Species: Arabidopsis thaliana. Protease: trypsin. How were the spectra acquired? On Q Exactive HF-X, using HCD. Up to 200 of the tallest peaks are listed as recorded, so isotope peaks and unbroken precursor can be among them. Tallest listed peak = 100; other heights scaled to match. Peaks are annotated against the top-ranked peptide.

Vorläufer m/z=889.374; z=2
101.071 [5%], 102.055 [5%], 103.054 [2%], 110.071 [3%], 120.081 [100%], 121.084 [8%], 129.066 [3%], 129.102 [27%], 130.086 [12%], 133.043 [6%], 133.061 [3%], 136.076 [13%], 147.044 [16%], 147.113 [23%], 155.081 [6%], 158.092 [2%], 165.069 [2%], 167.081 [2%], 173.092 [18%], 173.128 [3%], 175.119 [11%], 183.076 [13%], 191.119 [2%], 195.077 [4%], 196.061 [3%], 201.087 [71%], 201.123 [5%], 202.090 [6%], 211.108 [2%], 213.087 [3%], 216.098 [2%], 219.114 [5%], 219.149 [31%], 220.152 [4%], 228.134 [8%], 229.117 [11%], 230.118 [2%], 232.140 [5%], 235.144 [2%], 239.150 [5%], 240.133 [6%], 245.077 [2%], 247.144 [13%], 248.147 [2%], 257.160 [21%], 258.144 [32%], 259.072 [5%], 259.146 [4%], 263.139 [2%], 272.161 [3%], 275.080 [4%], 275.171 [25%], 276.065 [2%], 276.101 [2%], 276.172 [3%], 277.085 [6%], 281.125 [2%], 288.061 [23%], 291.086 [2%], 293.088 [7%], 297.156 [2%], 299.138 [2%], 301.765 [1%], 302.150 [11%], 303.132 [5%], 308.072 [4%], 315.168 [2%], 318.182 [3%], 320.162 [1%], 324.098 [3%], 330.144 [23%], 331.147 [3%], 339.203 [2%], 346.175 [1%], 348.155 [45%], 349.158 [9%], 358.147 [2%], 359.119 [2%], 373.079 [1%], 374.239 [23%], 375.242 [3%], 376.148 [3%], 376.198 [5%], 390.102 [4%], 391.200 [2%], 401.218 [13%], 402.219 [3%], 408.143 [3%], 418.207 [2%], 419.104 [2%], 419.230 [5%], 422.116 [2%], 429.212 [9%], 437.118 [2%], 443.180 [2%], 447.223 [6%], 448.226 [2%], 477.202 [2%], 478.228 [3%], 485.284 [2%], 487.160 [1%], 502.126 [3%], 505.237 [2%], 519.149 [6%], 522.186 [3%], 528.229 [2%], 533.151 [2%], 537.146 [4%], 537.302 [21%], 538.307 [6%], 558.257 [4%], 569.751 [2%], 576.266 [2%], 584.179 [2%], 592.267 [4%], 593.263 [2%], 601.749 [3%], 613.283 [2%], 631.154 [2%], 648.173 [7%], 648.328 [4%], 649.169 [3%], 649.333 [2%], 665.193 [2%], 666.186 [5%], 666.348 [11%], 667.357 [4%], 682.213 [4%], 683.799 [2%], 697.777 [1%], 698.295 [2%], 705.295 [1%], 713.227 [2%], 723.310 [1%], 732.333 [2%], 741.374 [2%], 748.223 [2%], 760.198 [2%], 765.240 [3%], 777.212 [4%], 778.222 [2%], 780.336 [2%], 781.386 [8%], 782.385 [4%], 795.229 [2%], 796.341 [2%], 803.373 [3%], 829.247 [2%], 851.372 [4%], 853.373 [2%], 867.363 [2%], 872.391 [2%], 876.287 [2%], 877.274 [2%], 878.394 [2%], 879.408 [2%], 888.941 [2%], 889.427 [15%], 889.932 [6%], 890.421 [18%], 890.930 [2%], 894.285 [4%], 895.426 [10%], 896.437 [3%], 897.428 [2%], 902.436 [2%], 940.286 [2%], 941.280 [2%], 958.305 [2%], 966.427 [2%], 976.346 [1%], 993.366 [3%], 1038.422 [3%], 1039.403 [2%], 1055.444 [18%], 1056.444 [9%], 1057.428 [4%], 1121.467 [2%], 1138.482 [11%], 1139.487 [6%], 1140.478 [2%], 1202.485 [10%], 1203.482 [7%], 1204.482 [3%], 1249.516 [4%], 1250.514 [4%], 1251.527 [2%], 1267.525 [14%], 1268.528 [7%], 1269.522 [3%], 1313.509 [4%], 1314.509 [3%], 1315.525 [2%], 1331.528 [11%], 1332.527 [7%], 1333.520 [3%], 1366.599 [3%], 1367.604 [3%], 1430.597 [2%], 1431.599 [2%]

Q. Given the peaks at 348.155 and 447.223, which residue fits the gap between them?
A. The residue mass of valine (V) is 99.068, which matches the gap of 99.068.

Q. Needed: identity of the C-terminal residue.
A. Lysine (K)

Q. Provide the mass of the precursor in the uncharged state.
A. The neutral mass is 1776.733 Da, from (m/z − 1.00728) × 2.

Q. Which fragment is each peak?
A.
imm. Q	101.071
a1	102.055
imm. F	120.081
imm. F+i	121.084
y1-18	129.102
y1-17	130.086
imm. C(cam)	133.043
imm. Y	136.076
y1	147.113
a2	173.092
b2-18	183.076
AF-28 internal	191.119
b2	201.087
VE-28 internal	201.123
b2+i	202.090
VE-18 internal	211.108
AF internal	219.114
FV-28 internal	219.149
FV-28 internal+i	220.152
VQ internal	228.134
VE internal	229.117
VE internal+i	230.118
YV-28 internal	235.144
DE internal	245.077
FV internal	247.144
FV internal+i	248.147
y2-18	257.160
y2-17	258.144
EM(+15.99)-18 internal	259.072
y2-17+i	259.146
YV internal	263.139
C(+57.02)N internal	275.080
y2	275.171
y2+i	276.172
EM(+15.99) internal	277.085
M(+15.99)C(+57.02) internal	308.072
AFV internal	318.182
a3	320.162
b3-18	330.144
b3-18+i	331.147
b3	348.155
b3+i	349.158
NDE internal	359.119
y3	374.239
y3+i	375.242
YVQ internal	391.200
DEY internal	408.143
EM(+15.99)C(+57.02)-18 internal	419.104
a4	419.230
M(+15.99)C(+57.02)N internal	422.116
b4-18	429.212
EM(+15.99)C(+57.02) internal	437.118
b4	447.223
b4+i	448.226
C(+57.02)NDE internal	519.149
NDEY internal	522.186
y8^2	528.229
M(+15.99)C(+57.02)ND internal	537.146
y4	537.302
y4+i	538.307
b5-18	558.257
b5	576.266
y9^2	601.749
y5-18	648.328
y5-18+i	649.333
y5	666.348
y5+i	667.357
b6-18	705.295
y12-18^2	780.336
y7-17	878.394
y8-17	1038.422
y8	1055.444
y8+i	1056.444
y9-64	1138.482
y9-64+i	1139.487
y9	1202.485
y9+i	1203.482
y9+2i	1204.482
y10-64	1267.525
y10-64+i	1268.528
y10-64+2i	1269.522
y10-18	1313.509
y10-18+i	1314.509
y10	1331.528
y10+i	1332.527
y10+2i	1333.520
y11-64	1366.599
y11-64+i	1367.604
y11	1430.597
y11+i	1431.599

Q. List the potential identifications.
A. EAFVEM(+15.99)C(+57.02)NDEYVQK (99%)

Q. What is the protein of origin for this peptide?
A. Geranylgeranyl diphosphate reductase, chloroplastic (CHLP, Q9CA67), residues 409 to 422.

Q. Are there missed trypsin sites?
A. None present.